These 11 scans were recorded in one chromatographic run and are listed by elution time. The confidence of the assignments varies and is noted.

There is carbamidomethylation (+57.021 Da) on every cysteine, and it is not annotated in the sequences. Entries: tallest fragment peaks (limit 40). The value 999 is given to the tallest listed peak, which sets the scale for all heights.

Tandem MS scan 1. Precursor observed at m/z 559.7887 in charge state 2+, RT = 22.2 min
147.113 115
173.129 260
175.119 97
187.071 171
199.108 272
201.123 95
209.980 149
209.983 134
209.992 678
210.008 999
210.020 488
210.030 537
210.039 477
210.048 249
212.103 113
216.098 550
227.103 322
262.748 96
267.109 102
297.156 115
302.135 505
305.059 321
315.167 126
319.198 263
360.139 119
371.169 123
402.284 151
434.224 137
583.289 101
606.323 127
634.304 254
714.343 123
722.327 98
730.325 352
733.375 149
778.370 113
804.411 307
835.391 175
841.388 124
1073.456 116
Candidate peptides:
1) TNVAVAEN[Deamidated]TAK, 0.99
Theoretical neutral mass: 1117.5615 Da
Identified fragments: 147.113 -> y1+, 201.123 -> y2-NH3+, 216.098 -> b2+, 297.156 -> b3-H2O+, 315.167 -> b3+, 319.198 -> y3+, 434.224 -> y4+, 634.304 -> y6+, 733.375 -> y7+, 804.411 -> y8+

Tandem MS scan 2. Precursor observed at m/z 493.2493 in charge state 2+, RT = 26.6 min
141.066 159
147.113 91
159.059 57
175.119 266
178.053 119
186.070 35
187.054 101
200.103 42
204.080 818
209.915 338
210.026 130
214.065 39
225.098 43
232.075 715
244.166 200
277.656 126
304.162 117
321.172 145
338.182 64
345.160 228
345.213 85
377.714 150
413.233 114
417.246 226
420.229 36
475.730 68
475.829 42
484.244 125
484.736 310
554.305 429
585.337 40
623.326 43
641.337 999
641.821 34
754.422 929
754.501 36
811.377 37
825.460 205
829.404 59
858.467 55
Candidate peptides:
1) CALSHLER, 0.99
Theoretical neutral mass: 984.4811 Da
Identified fragments: 175.119 -> y1+, 204.080 -> a2+, 214.065 -> b2-H2O+, 225.098 -> internal SH, 232.075 -> b2+, 277.656 -> y4++, 304.162 -> y2+, 321.172 -> y5++, 338.182 -> internal LSH, 345.160 -> b3+, 377.714 -> y6++, 413.233 -> y7++, 417.246 -> y3+, 484.244 -> p-H2O++, 484.736 -> p-NH3++, 554.305 -> y4+, 623.326 -> y5-H2O+, 641.337 -> y5+, 754.422 -> y6+, 811.377 -> b7+, 825.460 -> y7+

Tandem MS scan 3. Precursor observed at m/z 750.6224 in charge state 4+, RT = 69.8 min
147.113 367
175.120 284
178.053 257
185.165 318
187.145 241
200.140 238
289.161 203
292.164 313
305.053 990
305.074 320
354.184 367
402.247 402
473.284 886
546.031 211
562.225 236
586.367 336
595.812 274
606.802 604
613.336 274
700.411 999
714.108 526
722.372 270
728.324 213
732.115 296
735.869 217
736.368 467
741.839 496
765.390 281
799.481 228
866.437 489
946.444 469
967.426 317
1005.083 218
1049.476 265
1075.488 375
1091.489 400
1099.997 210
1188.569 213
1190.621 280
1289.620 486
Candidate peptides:
1) YKPDEQPSLM[Oxidation]PHHDASTFTVNIALNR at M+2, 0.70
2) none of these, 0.30
Identified fragments: 175.120 -> y1+, 289.161 -> y2+, 292.164 -> b2+, 402.247 -> y3+, 473.284 -> y4+, 586.367 -> y5+, 700.411 -> y6+, 799.481 -> y7+, 967.426 -> b17-NH3++, 1049.476 -> b18++, 1091.489 -> b19-NH3++, 1099.997 -> b19++, 1289.620 -> b23-H2O++

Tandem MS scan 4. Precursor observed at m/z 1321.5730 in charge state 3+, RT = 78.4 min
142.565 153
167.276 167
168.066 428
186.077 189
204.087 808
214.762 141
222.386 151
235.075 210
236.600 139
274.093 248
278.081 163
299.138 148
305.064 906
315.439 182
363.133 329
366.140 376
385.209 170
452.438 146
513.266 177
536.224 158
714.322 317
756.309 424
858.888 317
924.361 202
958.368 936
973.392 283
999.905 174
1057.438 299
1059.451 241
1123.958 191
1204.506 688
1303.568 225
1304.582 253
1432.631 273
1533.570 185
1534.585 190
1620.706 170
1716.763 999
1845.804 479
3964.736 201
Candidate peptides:
1) SM[Oxidation]QPGSDQNHFCQPTDVAVEPSTGAVFVSDGYCNSR at M+2, 0.90
Theoretical neutral mass: 3959.6785 Da
Identified fragments: 235.075 -> b2+, 363.133 -> b3+, 385.209 -> internal DVAV, 513.266 -> internal PSTGAV, 536.224 -> y4+, 756.309 -> y6+, 858.888 -> y16++, 958.368 -> y8+, 973.392 -> b17++, 999.905 -> b18-H2O++, 1057.438 -> y9+, 1204.506 -> y10+, 1303.568 -> y11+, 1304.582 -> y11+ 13C, 1716.763 -> y16+, 1845.804 -> y17+

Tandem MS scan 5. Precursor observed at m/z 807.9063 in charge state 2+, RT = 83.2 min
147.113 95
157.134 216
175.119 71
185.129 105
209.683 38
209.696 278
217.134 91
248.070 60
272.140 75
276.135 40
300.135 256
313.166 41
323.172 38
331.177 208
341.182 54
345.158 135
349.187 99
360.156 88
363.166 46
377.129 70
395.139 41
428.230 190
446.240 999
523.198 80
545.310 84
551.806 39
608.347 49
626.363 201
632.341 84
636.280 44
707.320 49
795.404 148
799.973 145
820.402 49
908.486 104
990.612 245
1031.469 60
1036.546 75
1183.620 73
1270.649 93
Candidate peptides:
1) ALCSFQIYSVPW[Oxidation]K, 0.75
2) none of these, 0.25
Identified fragments: 147.113 -> y1+, 157.134 -> a2+, 185.129 -> b2+, 248.070 -> internal CS, 272.140 -> internal PW[Oxidation]-CO, 276.135 -> internal FQ, 300.135 -> internal PW[Oxidation], 331.177 -> y2-H2O+, 345.158 -> b3+, 349.187 -> y2+, 363.166 -> internal SFQ, 377.129 -> internal CSF-H2O, 395.139 -> internal CSF, 428.230 -> y3-H2O+, 446.240 -> y3+, 523.198 -> internal CSFQ, 545.310 -> y4+, 632.341 -> y5+, 707.320 -> b6+, 795.404 -> y6+, 820.402 -> b7+, 908.486 -> y7+, 1036.546 -> y8+, 1183.620 -> y9+, 1270.649 -> y10+

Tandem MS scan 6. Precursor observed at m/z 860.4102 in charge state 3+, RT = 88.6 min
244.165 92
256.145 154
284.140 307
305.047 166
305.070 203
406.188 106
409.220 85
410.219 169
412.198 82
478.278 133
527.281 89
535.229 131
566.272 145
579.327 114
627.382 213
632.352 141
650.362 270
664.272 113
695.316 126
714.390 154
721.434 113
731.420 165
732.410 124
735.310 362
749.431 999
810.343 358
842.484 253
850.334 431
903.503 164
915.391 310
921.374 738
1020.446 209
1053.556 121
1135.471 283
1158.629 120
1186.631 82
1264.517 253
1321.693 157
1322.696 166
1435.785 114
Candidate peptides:
1) NLLHTAVPGPWQEDVADAEECAR at M+1, 0.99
Theoretical neutral mass: 2577.1918 Da
Identified fragments: 256.145 -> internal PW-CO, 284.140 -> internal PW, 406.188 -> y3+, 409.220 -> internal HTAV, 412.198 -> internal PWQ, 478.278 -> b4+, 535.229 -> y4+, 566.272 -> internal PGPWQ, 579.327 -> b5+, 632.352 -> b6-H2O+, 650.362 -> b6+, 664.272 -> y5+, 695.316 -> internal PGPWQE, 721.434 -> a7+, 731.420 -> b7-H2O+, 732.410 -> b7-NH3+, 735.310 -> y6+, 749.431 -> b7+, 850.334 -> y7+, 903.503 -> b9+, 915.391 -> y16++, 921.374 -> y8+, 1020.446 -> y9+, 1135.471 -> y10+, 1186.631 -> b11+, 1264.517 -> y11+

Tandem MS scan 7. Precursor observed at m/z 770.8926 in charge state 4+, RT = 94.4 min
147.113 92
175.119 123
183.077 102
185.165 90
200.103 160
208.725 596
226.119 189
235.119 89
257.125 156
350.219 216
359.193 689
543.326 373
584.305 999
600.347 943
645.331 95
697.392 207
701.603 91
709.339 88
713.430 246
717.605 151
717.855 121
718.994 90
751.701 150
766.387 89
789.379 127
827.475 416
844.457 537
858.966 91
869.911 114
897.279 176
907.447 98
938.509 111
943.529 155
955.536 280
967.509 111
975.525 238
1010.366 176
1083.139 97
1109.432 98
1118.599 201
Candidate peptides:
1) VLHM[Oxidation]NTGSCLPHLLSHFYQNLGPGTIR at M+2, 0.85
2) none of these, 0.15
Theoretical neutral mass: 3077.5328 Da
Identified fragments: 175.119 -> y1+, 185.165 -> a2+, 350.219 -> b3+, 543.326 -> y5+, 600.347 -> y6+, 713.430 -> y7+, 789.379 -> b20+++, 827.475 -> y8+, 907.447 -> b16++, 938.509 -> y9-NH3+, 955.536 -> y9+, 975.525 -> y17++, 1118.599 -> y10+

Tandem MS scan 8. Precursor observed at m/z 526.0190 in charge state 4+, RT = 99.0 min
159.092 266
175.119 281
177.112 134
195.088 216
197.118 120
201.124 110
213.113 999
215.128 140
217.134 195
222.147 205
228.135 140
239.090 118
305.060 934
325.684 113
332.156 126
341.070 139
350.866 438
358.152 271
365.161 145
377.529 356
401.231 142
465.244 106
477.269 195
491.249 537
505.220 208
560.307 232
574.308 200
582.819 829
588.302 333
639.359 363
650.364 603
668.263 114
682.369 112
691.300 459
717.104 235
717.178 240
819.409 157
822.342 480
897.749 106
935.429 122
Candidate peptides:
1) GHYFWMLNPFRPPSPPR at M+2, 0.99
Theoretical neutral mass: 2098.0360 Da
Identified fragments: 159.092 -> Imm-W, 175.119 -> y1+, 195.088 -> b2+, 228.135 -> internal LN, 325.684 -> y6++, 350.866 -> y9+++, 358.152 -> b3+, 401.231 -> internal PFR, 477.269 -> y8++, 505.220 -> b4+, 574.308 -> y10-NH3++, 582.819 -> y10++, 639.359 -> y11++, 650.364 -> y6+, 682.369 -> internal PFRPPS, 691.300 -> b5+, 822.342 -> b6+, 935.429 -> b7+

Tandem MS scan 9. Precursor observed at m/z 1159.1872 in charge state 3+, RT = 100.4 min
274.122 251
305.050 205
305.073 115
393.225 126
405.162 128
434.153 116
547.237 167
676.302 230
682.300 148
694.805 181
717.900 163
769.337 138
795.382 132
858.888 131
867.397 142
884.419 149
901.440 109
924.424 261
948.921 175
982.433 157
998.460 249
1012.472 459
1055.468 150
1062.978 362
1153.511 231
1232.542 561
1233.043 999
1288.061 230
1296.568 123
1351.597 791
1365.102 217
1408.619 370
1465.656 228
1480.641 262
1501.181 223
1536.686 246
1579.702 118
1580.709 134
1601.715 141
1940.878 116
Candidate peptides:
1) LCMAALSHQPQEFPTYVEPTNDEICEAFR plus a sodium ion in place of a proton (+21.982 Da), site not determined, 0.90
Identified fragments: 274.122 -> b2+, 393.225 -> y3+, 405.162 -> b3+, 434.153 -> internal CMAA, 547.237 -> b5+, 676.302 -> y11++, 682.300 -> y5+, 694.805 -> b12++, 795.382 -> y6+, 858.888 -> b15-NH3++, 867.397 -> b15++, 884.419 -> b8+, 924.424 -> y7+, 948.921 -> b16++, 998.460 -> b17++, 1012.472 -> b9+, 1062.978 -> b18++, 1232.542 -> y20++, 1233.043 -> y20++ 13C, 1288.061 -> y21-NH3++, 1296.568 -> y21++, 1351.597 -> y11+, 1365.102 -> y22++, 1408.619 -> y23++, 1480.641 -> y12+, 1579.702 -> y13+, 1580.709 -> y13+ 13C, 1601.715 -> y27++, 1940.878 -> y16+

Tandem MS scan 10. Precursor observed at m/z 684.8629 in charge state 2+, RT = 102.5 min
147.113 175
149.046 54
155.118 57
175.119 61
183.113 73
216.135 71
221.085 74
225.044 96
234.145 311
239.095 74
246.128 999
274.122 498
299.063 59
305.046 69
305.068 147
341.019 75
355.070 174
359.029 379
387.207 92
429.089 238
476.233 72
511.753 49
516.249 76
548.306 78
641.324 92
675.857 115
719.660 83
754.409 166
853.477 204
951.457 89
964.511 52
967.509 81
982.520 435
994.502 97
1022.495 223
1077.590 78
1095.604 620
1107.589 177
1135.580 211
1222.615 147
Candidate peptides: no confident match

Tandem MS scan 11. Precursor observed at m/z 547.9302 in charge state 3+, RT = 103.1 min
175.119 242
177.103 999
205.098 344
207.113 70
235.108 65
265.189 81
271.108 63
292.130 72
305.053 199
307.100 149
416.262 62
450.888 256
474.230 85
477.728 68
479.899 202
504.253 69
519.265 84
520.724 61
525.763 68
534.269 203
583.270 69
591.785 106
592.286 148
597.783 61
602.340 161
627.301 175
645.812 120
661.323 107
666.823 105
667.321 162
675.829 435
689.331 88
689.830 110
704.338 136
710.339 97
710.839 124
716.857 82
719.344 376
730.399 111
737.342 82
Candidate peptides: none found

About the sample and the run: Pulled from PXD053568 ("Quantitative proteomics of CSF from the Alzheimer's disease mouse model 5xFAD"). Source species: Mus musculus. The study tests how amyloid pathology in the 5xFAD Alzheimer's disease mouse model changes the cerebrospinal fluid proteome, using an improved CSF collection method. CSF from 7-month-old 5xFAD mice and wild-type littermates (n = 5 each) was analysed by label-free LC-MS/MS with both data-dependent and data-independent acquisition. Enzyme: trypsin. Acquisition details: instrument Q Exactive HF, fragmentation HCD.